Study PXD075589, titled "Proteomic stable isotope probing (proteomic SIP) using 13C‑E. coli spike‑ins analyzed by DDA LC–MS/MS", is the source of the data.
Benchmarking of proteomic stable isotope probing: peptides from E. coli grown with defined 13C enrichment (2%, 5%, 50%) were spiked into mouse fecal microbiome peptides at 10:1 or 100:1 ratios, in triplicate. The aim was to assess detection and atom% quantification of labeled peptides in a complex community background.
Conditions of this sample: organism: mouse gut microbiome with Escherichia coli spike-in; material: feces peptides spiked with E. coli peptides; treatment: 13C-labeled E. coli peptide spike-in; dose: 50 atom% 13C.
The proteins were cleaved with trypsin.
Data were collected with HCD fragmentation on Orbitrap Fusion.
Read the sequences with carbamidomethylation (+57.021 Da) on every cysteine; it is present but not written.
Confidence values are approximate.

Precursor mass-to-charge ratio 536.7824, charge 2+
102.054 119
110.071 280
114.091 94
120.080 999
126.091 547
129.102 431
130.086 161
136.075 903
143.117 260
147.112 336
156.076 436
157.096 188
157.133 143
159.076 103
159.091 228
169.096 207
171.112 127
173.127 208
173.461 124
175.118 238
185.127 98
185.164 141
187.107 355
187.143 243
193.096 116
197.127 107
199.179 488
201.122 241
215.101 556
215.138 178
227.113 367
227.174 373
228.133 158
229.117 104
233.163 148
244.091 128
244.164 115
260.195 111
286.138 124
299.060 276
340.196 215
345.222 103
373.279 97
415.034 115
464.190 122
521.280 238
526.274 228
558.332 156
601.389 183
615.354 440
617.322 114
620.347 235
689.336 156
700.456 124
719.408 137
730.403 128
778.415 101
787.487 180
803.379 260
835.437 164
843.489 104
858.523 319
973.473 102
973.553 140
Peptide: VGINYWLAH
Conf.: very high
Calculated mass: 1071.5502 Da; Mass error: +0.1 ppm; Share of listed intensity explained: 26%; Bond coverage: 7 of 8; Observed mass: 1071.550 Da; Peptide ends: one end was not made by the enzyme; Order not shown by the fragments: V1-G2
Annotation: 110.07: imm H | 129.10: a2 | 136.08: imm Y | 156.08: y1 | 157.10: b2 | 159.09: imm W | 227.11: y2 | 340.20: y3 | 464.19: internal NYW | 526.27: y4 | 689.34: y5 | 803.38: y6